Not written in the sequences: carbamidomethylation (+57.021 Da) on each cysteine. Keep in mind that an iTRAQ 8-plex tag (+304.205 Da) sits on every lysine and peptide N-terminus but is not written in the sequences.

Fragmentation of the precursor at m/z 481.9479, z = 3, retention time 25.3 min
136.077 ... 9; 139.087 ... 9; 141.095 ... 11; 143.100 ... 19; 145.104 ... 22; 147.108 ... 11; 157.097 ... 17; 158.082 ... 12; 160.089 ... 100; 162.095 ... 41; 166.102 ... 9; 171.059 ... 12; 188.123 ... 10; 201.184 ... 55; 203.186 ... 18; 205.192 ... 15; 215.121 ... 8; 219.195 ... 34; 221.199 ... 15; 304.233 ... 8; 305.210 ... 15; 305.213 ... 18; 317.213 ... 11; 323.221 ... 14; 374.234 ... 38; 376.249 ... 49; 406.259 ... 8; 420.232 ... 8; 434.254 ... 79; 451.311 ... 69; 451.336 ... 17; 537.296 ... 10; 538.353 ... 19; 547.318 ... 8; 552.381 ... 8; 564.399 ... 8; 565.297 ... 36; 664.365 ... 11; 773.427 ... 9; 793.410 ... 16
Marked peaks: 305.213: whole tag; 317.213: y3-18^2; 406.259: a1; 434.254: b1; 451.311: y1; 537.296: a2; 538.353: y2; 565.297: b2; 664.365: b3; 793.410: b4
First choice: EMVELSK
ID confidence: confident
Modifications: only the fixed ones | Bonds covered: 6 of 6 | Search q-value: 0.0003 | Precursor neutral mass: 1442.822 Da | Order taken from the database: none

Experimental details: Origin (species): Mus musculus. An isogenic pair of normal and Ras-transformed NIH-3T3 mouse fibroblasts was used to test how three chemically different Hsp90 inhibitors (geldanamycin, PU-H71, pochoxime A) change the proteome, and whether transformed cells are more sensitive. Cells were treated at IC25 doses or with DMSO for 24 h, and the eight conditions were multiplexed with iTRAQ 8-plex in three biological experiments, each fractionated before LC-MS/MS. Digestion enzyme: trypsin. The mass spectrometer was TripleTOF 5600.